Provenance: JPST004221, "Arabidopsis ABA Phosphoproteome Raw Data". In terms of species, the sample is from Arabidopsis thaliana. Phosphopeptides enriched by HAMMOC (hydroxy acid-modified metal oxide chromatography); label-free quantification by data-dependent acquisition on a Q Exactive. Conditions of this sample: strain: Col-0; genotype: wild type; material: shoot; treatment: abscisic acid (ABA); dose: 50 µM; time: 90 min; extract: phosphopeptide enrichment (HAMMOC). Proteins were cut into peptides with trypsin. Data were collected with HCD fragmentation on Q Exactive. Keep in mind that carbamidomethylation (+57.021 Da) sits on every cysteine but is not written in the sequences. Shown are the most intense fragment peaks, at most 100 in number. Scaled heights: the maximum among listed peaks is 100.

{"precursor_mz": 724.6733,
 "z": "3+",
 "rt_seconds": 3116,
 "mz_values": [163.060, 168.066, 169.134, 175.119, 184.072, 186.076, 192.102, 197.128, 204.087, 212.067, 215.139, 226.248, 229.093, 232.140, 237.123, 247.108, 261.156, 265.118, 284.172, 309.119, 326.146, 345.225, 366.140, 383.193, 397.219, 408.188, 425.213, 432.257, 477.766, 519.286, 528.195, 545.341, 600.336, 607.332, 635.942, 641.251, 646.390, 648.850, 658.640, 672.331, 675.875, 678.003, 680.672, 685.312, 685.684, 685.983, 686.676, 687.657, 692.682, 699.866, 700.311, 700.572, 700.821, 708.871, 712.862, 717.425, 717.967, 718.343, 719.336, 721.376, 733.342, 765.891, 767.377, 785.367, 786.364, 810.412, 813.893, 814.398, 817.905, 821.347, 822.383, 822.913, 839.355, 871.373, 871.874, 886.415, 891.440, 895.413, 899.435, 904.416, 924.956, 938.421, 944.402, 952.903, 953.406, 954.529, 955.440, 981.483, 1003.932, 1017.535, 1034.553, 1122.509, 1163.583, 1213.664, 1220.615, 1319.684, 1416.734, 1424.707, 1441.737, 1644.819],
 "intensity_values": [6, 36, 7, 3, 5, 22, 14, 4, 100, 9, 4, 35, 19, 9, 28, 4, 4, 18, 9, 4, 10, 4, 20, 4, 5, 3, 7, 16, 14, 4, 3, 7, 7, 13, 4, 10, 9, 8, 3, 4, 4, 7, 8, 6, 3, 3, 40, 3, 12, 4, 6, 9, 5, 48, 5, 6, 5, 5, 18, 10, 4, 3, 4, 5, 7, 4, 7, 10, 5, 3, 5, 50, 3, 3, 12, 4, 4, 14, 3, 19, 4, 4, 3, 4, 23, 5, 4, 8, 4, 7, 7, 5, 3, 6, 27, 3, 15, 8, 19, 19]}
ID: NNPVGEN(+730.26)ATLSLGR
How sure: high, 90%
Lower-ranked matches: none close
Elemental formula: C87H146N22O42
Matched intensity: 40%
Precursor neutral mass: 2170.998 Da
Order not fixed by the main ion series: G5-N7
Ions assigned: y1 175.119, y2 232.140, y3 345.225, y4 432.257, y5 545.341, y6 646.390, y7 717.425, y10 1017.535, y12 1213.664, y12 2+ 607.332, b2 229.093, b3 326.146, b4 425.213, b2-NH3 212.067, b3-NH3 309.119, b4-NH3 408.188, a4 397.219, HexNAc-2H2O oxonium 168.066, HexNAc-H2O oxonium 186.076, HexNAc oxonium 204.087, HexHexNAc oxonium 366.140, Hex2HexNAc oxonium 528.195, Y0 2+ 721.376, Y1 2+ 822.913, Y0 1441.737, Y1 1644.819, internal PVGE 383.193